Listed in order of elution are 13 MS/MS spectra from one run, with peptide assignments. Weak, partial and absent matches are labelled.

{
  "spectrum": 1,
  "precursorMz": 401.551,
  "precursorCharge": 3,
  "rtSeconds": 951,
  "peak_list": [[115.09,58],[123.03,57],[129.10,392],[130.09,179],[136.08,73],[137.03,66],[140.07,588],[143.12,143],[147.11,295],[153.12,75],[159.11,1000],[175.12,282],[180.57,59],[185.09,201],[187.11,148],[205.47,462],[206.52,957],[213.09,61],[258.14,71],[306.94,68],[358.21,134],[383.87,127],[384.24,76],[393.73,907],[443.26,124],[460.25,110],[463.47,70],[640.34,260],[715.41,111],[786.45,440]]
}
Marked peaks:
y1 +K: 147.11
y4 +PSE: 460.25
y6 +VR: 715.41
y6²⁺: 358.21
y7 +A: 786.45
y7²⁺: 393.73
y8²⁺ +V: 443.26
y1-H2O: 129.10
y1-NH3: 130.09
y2-H2O: 258.14
b2-H2O: 213.09
Possible sequences:
- ETSVAVRPSEK (very high, 99%)

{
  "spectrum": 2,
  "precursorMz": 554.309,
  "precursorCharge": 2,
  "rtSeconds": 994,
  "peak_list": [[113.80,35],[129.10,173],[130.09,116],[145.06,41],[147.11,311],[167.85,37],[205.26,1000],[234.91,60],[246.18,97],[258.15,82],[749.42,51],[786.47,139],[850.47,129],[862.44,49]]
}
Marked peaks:
y1 +K: 147.11
y2 +V: 246.18
y6: 749.42
y7 +T: 850.47
b2 +SG: 145.06
b3 +L: 258.15
b8: 862.44
y1-H2O: 129.10
y1-NH3: 130.09
y7-CH4SO: 786.47
Possible sequences:
- SGLTM[Oxidation]EKVVK (very high, 99%)

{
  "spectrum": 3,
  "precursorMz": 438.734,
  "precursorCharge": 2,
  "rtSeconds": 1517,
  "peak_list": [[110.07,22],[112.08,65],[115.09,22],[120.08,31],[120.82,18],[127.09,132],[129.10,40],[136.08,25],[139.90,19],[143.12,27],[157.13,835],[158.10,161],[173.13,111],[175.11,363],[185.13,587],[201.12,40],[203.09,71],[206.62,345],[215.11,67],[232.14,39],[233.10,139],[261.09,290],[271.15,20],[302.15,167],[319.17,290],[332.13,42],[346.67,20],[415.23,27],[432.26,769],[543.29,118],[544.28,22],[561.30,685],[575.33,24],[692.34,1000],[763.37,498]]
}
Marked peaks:
y2 +GR: 232.14
y3 +S: 319.17
y4 +L: 432.26
y5 +E: 561.30
y6 +M: 692.34
y6²⁺: 346.67
y7 +A: 763.37
b2 +LA: 185.13
y2-NH3: 215.11
y3-NH3: 302.15
y4-NH3: 415.23
y5-H2O: 543.29
a2: 157.13
int. LS-CO: 173.13
int. LS: 201.12
int. AM: 203.09
int. ME-CO: 233.10
int. ME: 261.09
int. AME: 332.13
Possible sequences:
- LAMELSGR (very high, 99%)

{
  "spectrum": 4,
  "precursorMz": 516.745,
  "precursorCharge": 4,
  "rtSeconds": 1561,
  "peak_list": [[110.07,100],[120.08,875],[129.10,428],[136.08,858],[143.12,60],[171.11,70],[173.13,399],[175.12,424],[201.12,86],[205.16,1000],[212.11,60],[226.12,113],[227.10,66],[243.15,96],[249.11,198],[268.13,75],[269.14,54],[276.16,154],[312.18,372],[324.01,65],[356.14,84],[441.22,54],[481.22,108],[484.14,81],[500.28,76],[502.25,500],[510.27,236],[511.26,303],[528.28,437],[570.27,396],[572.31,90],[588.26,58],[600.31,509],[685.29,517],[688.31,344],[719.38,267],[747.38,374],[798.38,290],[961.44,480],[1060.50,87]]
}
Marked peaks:
y1 +R: 175.12
y2 +H: 312.18
y3 +E: 441.22
y4 +E: 570.27
y5 +D: 685.29
y6 +L: 798.38
y7 +Y: 961.44
y7²⁺: 481.22
y8 +V: 1060.50
b2 +KN: 243.15
b5 +PST: 528.28
y3-H2O²⁺: 212.11
b2-NH3: 226.12
b5-H2O: 510.27
a5: 500.28
int. TV-CO: 173.13
int. TV: 201.12
immonium H: 110.07
immonium Y: 136.08
Possible sequences:
- KNPSTPMM[Oxidation]TVYLDEEHR (low, 60%)
- KNPSTPM[Oxidation]MTVYLDEEHR (low, 40%)
Same sequence; the site is what is uncertain.
Probably mixed in: RVDGTAFIGEPEEK, charge 3, m/z 516.60; its peaks: y4 502.25, b6 600.31, y6 688.31, b7 747.38

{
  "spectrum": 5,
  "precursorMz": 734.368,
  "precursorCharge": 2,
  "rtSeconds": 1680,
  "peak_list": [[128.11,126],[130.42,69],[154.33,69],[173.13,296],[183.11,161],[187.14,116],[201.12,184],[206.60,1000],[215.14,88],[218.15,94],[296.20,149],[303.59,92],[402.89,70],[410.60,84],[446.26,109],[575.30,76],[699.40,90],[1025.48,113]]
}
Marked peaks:
y2 +AK: 218.15
y4 +VE: 446.26
y5 +E: 575.30
y9: 1025.48
b2 +VT: 201.12
b2-H2O: 183.11
b3-H2O: 296.20
a2: 173.13
Possible sequences:
- VTLEGETYEVEAK (high, 90%)

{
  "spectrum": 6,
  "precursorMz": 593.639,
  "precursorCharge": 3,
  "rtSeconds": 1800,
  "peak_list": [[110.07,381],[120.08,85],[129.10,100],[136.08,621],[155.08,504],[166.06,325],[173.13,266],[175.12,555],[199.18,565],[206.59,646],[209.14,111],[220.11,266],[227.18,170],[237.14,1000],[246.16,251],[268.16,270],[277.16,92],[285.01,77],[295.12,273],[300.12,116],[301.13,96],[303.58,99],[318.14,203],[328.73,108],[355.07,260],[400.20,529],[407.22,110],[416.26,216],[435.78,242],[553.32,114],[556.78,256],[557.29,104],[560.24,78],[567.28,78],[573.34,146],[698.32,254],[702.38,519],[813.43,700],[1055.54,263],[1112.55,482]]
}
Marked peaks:
y1 +R: 175.12
y2 +A: 246.16
y4 +GI: 416.26
y5 +H: 553.32
y5²⁺: 277.16
y7 +PY: 813.43
y7²⁺: 407.22
y10 +PSD: 1112.55
y10²⁺: 556.78
b2 +VH: 237.14
b3 +Y: 400.20
a2: 209.14
int. PG: 155.08
int. PSD: 300.12
int. HY: 301.13
int. YPG: 318.14
immonium H: 110.07
immonium Y: 136.08
Possible sequences:
- VHYPGLPSDPYHGIAR (very high, 99%)

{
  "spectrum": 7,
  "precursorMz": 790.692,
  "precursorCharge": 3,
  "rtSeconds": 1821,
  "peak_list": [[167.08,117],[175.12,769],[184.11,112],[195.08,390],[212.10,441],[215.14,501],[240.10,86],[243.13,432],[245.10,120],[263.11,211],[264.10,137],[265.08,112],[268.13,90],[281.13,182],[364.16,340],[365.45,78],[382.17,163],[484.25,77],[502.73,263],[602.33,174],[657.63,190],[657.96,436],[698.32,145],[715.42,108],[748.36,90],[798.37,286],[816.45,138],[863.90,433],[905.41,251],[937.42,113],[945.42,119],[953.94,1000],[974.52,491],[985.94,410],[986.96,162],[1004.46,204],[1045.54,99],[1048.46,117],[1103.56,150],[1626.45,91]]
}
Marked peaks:
y1 +R: 175.12
y7: 1004.46
y7²⁺: 502.73
y10²⁺ +YLD: 698.32
y12²⁺ +TV: 798.37
y13²⁺ +M: 863.90
y14²⁺ +M[Oxidation]: 937.42
y15²⁺ +P: 985.94
b2 +NP: 212.10
y14-CH4SO²⁺: 905.41
y15-CH4SO²⁺: 953.94
b2-NH3: 195.08
b3-H2O: 281.13
b4-H2O: 382.17
a2: 184.11
Possible sequences:
- NPSTPM[Oxidation]MTVYLDEEHRYDR (high, 85%)
- NPSTPMM[Oxidation]TVYLDEEHRYDR (very low, 5%)
Same sequence; the site is what is uncertain.

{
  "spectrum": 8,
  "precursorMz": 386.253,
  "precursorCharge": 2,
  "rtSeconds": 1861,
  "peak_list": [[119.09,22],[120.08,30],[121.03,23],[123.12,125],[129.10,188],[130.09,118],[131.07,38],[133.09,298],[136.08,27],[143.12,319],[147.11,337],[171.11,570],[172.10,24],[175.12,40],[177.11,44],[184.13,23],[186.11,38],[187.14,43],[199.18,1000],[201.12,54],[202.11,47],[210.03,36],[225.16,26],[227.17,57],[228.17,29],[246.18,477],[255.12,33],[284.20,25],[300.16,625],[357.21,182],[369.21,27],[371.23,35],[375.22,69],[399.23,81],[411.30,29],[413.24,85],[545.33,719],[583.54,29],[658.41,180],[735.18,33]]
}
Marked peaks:
y1 +K: 147.11
y2 +V: 246.18
y3 +E: 375.22
y5 +GI: 545.33
y6 +L: 658.41
b2 +LL: 227.17
b3 +G: 284.20
y1-H2O: 129.10
y1-NH3: 130.09
y2-H2O: 228.17
y3-H2O: 357.21
a2: 199.18
int. GIE: 300.16
int. GIEV: 399.23
int. LGIE: 413.24
Possible sequences:
- LLGIEVK (moderate, 70%)
- LIGLEVK (very low, 30%)
Leucine and isoleucine cannot be told apart here.

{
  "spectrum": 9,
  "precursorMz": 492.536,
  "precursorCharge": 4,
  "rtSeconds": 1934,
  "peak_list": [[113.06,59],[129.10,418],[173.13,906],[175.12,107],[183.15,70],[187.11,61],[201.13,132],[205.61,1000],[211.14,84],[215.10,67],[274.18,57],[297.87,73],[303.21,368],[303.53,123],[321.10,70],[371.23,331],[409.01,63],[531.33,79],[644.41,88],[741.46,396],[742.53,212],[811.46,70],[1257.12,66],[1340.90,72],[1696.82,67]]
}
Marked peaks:
y1 +R: 175.12
y2 +K: 303.21
y4 +ID: 531.33
y5 +I: 644.41
y6 +P: 741.46
y6²⁺: 371.23
b2 +SI: 201.13
a2: 173.13
int. PI-CO: 183.15
int. VD-CO: 187.11
int. PI: 211.14
int. VD: 215.10
Possible sequences:
- SIVKPTSAEVDVPIIDKR (high, 90%)

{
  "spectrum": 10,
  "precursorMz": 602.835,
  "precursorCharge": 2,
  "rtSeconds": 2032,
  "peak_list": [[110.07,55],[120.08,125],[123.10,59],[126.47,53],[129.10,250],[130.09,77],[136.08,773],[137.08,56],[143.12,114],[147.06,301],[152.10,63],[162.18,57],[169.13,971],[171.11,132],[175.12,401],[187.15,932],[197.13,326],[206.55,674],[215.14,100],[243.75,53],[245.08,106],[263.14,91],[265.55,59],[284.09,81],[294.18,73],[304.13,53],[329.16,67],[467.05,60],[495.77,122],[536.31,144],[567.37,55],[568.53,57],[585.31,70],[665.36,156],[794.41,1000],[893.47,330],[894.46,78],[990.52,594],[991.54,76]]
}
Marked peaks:
y1 +R: 175.12
y4 +VYV: 536.31
y5 +E: 665.36
y6 +E: 794.41
y7 +V: 893.47
y8 +P: 990.52
y8²⁺: 495.77
b2 +TL: 215.14
b2-H2O: 197.13
b3-H2O: 294.18
a2: 187.15
int. VY: 263.14
immonium Y: 136.08
immonium Y iso1: 137.08
Possible sequences:
- TLPVEEVYVR (very high, 99%)

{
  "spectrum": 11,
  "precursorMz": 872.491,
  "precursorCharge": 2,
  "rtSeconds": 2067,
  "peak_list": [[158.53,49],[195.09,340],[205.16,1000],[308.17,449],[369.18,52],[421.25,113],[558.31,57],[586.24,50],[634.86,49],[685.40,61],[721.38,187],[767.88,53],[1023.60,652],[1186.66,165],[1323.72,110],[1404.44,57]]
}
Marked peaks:
y6: 685.40
y9 +PQI: 1023.60
y10 +Y: 1186.66
y11 +H: 1323.72
b2 +GH: 195.09
b3 +L: 308.17
b4 +L: 421.25
b5 +H: 558.31
b6 +Y: 721.38
Possible sequences:
- GHLLHYPQIPLVNSR (high, 90%)

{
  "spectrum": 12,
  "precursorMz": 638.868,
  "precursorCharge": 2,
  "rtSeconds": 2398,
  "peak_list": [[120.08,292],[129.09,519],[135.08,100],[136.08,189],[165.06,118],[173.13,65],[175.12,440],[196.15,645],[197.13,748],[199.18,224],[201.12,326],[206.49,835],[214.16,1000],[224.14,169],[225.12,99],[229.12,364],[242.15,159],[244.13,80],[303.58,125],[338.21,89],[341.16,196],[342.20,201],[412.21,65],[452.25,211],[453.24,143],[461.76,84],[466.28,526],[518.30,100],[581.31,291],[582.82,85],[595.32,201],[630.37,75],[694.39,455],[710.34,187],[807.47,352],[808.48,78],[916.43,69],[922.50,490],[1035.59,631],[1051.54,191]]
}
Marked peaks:
y1 +R: 175.12
y3 +KY: 466.28
y4 +D: 581.31
y5 +L: 694.39
y6 +I: 807.47
y7 +D: 922.50
y7²⁺: 461.76
y8 +L: 1035.59
y8²⁺: 518.30
b2 +QI: 242.15
b2-H2O: 224.14
b2-NH3: 225.12
b3-NH3: 338.21
b4-H2O: 452.25
b4-NH3: 453.24
a2: 214.16
int. LD-CO: 201.12
int. LD: 229.12
int. ILD: 342.20
immonium Y: 136.08
Possible sequences:
- QILDILDKYR (very high, 99%)

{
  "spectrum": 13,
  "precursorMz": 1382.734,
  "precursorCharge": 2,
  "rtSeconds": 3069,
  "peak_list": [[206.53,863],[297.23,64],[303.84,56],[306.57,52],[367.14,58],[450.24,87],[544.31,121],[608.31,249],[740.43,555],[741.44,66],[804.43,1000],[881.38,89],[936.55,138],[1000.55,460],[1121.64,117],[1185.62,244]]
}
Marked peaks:
y4: 450.24
y6 +GT: 608.31
y8 +PV: 804.43
y10 +PV: 1000.55
y12 +GQ: 1185.62
y6-CH4SO: 544.31
y8-CH4SO: 740.43
y10-CH4SO: 936.55
y12-CH4SO: 1121.64
Possible sequences:
- GEVDNLNGVIENVLIGQPVPVGTGM[Oxidation]VK (low, 60%)
- something else (low, 40%)

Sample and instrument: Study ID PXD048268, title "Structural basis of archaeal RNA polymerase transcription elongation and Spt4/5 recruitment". Taxonomy: Pyrococcus furiosus. Conditions of this sample: material: His-tag affinity eluate from cell lysate; genotype: His-tagged rpoD (RNA polymerase subunit D); treatment: pulldown bait: His-tagged RNA polymerase; time: 12 hours growth; medium: half-strength SME with yeast extract, peptone, pyruvate; setting: 95 °C, anaerobic. Proteolysis was carried out with trypsin. Acquisition instrument: Q Exactive HF.